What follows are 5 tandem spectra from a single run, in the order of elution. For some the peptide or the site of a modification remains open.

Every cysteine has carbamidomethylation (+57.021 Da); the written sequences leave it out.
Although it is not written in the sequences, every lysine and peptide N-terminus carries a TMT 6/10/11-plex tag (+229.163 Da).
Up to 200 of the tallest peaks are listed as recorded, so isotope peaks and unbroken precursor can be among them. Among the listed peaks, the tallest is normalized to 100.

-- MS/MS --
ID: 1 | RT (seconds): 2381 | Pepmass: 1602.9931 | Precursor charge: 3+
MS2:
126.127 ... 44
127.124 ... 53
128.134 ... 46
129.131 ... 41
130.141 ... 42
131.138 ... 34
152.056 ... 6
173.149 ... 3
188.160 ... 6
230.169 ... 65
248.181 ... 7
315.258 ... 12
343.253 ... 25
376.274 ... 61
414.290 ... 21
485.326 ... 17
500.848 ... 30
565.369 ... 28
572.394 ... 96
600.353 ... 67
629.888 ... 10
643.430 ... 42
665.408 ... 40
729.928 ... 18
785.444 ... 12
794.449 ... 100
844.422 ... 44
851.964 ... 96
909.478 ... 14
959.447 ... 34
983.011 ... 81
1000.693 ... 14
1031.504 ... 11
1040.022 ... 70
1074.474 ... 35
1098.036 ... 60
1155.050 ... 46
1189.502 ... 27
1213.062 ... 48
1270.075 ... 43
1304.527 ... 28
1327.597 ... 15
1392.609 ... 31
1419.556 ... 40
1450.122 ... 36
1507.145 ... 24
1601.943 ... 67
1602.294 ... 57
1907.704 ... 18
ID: LAADEDDDDDDEEDDDEDDDDDDFDDEEAEEKAPVK isolated at M+1
Confidence: confident, 99%
Not ruled out: none found
Monoisotopic mass: 4804.9371 Da
Order not shown by the fragments: E5-D6, E12-D15, E17-D19, P34-V35
Peaks accounted for: 376.274 [y1]; 572.394 [y3]; 643.430 [y4]; 1000.693 [y5]; 500.848 [y5++]; 565.369 [y6++]; 629.888 [y7++]; 665.408 [y8++]; 729.928 [y9++]; 794.449 [y10++]; 851.964 [y11++]; 909.478 [y12++]; 983.011 [y13++]; 1098.036 [y15++]; 1213.062 [y17++]; 1392.609 [y20++]; 1450.122 [y21++]; 343.253 [b1]; 414.290 [b2]; 485.326 [b3]; 600.353 [b4]; 844.422 [b6]; 959.447 [b7]; 1074.474 [b8]; 1189.502 [b9]; 1304.527 [b10]; 1419.556 [b11]; 1907.704 [b15]; 785.444 [y10-H2O++]; 315.258 [a1]; 230.169 [intact tag]; 126.127 [tag reporter]; 127.124 [tag reporter]; 128.134 [tag reporter]; 129.131 [tag reporter]; 130.141 [tag reporter]; 131.138 [tag reporter]

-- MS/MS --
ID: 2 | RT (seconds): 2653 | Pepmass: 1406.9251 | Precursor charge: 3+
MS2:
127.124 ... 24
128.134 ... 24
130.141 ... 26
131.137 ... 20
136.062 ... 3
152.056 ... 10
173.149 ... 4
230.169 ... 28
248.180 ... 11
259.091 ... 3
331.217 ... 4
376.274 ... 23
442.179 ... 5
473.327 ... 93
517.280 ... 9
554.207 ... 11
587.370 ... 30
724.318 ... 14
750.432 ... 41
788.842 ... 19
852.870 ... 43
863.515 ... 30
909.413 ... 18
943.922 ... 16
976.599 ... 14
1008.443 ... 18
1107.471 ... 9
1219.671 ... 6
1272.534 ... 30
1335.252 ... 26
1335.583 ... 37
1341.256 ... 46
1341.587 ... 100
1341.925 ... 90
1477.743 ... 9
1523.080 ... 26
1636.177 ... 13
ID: TGEEREEEEEEQIS(ph)ESES(ph)EDEENEIIYNPK isolated at M+1
Confidence: tentative, 60%
Not ruled out: TGEEREEEEEEQIS(ph)ES(ph)ESEDEENEIIYNPK isolated at M+1 (doubtful, 35%)
The doubt is over which residue is modified.
Peaks accounted for, assuming the first: 376.274 [y1]; 473.327 [y2]; 587.370 [y3]; 750.432 [y4]; 863.515 [y5]; 976.599 [y6]; 331.217 [b1]; 517.280 [b3]; 724.318 [b10++]; 788.842 [b11++]; 852.870 [b12++]; 909.413 [b13++]; 943.922 [b14-H3PO4++]; 1008.443 [b15-H3PO4++]; 259.091 [internal EE]; 230.169 [intact tag]; 127.124 [tag reporter]; 128.134 [tag reporter]; 130.141 [tag reporter]; 131.137 [tag reporter]

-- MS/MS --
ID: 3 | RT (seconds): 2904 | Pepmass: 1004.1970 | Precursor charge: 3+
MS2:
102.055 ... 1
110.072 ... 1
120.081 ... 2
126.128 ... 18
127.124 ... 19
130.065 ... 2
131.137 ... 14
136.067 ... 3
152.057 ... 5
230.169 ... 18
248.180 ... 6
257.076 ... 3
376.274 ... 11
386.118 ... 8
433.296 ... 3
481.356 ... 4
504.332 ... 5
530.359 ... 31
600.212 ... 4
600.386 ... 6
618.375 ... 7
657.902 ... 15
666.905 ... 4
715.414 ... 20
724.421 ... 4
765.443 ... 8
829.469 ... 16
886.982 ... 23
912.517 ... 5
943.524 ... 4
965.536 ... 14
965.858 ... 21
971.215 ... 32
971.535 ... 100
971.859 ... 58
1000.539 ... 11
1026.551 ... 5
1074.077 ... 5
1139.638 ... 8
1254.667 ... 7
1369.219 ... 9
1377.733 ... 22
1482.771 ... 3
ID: KKDAS(ph)DDLDDLNFFNQK isolated at M+1
Confidence: confident, 99%
Not ruled out: none found
Monoisotopic mass: 3008.5668 Da
Order not shown by the fragments: K1-D3, A4-D7, L8-D9
Peaks accounted for: 376.274 [y1]; 504.332 [y2]; 618.375 [y3]; 765.443 [y4]; 912.517 [y5]; 1026.551 [y6]; 1139.638 [y7]; 1254.667 [y8]; 1482.771 [y10]; 530.359 [b3++]; 600.386 [b5-H3PO4++]; 657.902 [b6-H3PO4++]; 715.414 [b7-H3PO4++]; 829.469 [b9-H3PO4++]; 886.982 [b10-H3PO4++]; 943.524 [b11-H3PO4++]; 1000.539 [b12-H3PO4++]; 1074.077 [b13-H3PO4++]; 120.081 [imm(F)]; 230.169 [intact tag]; 126.128 [tag reporter]; 127.124 [tag reporter]; 131.137 [tag reporter]

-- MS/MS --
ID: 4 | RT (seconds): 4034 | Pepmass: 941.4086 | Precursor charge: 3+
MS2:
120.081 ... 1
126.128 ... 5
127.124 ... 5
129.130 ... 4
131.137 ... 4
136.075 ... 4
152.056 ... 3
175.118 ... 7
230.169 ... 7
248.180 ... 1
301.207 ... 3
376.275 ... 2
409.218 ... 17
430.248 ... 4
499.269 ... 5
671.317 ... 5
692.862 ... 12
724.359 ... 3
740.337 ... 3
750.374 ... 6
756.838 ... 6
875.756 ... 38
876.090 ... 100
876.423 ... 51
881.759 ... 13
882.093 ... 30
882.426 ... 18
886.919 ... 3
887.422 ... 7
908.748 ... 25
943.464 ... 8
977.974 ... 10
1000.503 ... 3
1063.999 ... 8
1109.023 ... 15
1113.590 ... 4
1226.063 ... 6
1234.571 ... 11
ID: AES(ph)GDS(ph)LGSEDRDLLYSIDAYR isolated at M+1
Confidence: confident, 98%
Not ruled out: none found
Monoisotopic mass: 2820.2095 Da
Order not shown by the fragments: S3-S6, G8-E10, R12-D13, S17-D19, A20-Y21
Peaks accounted for: 175.118 [y1]; 409.218 [y3]; 724.359 [y6]; 887.422 [y7]; 1000.503 [y8]; 1113.590 [y9]; 692.862 [y11++]; 750.374 [y12++]; 886.919 [y15++]; 943.464 [y16++]; 301.207 [b1]; 430.248 [b2]; 977.974 [y17-H3PO4++]; 1063.999 [y19-H3PO4++]; 499.269 [b3-H3PO4]; 671.317 [b5-H3PO4]; 136.075 [imm(Y)]; 230.169 [intact tag]; 126.128 [tag reporter]; 127.124 [tag reporter]; 129.130 [tag reporter]; 131.137 [tag reporter]

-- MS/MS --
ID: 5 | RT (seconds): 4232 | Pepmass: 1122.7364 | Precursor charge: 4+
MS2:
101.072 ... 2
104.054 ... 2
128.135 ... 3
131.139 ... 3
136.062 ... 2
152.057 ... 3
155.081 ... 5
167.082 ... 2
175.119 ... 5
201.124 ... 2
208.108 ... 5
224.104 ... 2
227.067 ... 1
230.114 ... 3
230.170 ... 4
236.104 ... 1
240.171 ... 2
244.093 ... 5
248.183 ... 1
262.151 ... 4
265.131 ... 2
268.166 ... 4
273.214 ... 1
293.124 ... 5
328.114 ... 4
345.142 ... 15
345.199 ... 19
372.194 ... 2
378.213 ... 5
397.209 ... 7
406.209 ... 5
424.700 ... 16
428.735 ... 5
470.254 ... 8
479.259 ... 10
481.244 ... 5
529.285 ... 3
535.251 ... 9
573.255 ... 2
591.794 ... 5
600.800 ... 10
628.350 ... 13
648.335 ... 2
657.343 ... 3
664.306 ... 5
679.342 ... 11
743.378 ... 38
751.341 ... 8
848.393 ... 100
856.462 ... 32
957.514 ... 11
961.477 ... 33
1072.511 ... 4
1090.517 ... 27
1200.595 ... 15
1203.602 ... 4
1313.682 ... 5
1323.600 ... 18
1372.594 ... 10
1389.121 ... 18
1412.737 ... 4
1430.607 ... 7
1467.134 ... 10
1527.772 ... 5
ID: DPSVDITQDLVDES(ph)EEERFDDMSS(ph)PGLELPSCELSR isolated at M+2
Confidence: fairly confident, 85%
Not ruled out: DPSVDITQDLVDES(ph)EEERFDDMS(ph)SPGLELPSCELSR isolated at M+2 (doubtful, 10%)
The doubt is over which residue is modified.
Monoisotopic mass: 4484.9005 Da
Order not shown by the fragments: P2-S3, Q8-D9, E13-D21, M22-S24, P25-G26, C32-L34
Peaks accounted for, assuming the first: 175.119 [y1]; 262.151 [y2]; 664.306 [y5]; 751.341 [y6]; 848.393 [y7]; 424.700 [y7++]; 961.477 [y8]; 481.244 [y8++]; 1090.517 [y9]; 1203.602 [y10]; 679.342 [y12++]; 345.199 [b1]; 529.285 [b3]; 628.350 [b4]; 743.378 [b5]; 856.462 [b6]; 957.514 [b7]; 1200.595 [b9]; 1313.682 [b10]; 1412.737 [b11]; 1527.772 [b12]; 1372.594 [b21++]; 1072.511 [y9-H2O]; 1323.600 [b21-H3PO4++]; 1389.121 [b22-H3PO4++]; 155.081 [internal PG]; 201.124 [internal LS]; 230.114 [internal TQ]; 244.093 [internal QD]; 268.166 [internal PGL]; 345.142 [internal TQD]; 397.209 [internal PGLE]; 101.072 [imm(Q)]; 104.054 [imm(M)]; 230.170 [intact tag]; 128.135 [tag reporter]; 131.139 [tag reporter]

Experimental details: The origin of the sample is Homo sapiens. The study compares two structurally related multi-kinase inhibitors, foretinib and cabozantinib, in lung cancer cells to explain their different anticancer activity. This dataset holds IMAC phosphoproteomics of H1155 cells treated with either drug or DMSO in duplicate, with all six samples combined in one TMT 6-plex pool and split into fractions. H1155 cells treated 3 h with 1 µM drug or DMSO; TMT 6-plex labelling, basic pH reversed-phase fractionation into 12 fractions, IMAC phosphopeptide enrichment; nano C18 LC, 120 min gradient, Q Exactive Plus data-dependent MS/MS. The sample: strain: NCI-H1155; material: cells; health: lung cancer cell line; dose: 1 µM; time: 3 h; extract: IMAC phosphopeptide enrichment; tmt channels: DMSO vehicle, foretinib, cabozantinib (duplicates each). Digestion protease: trypsin.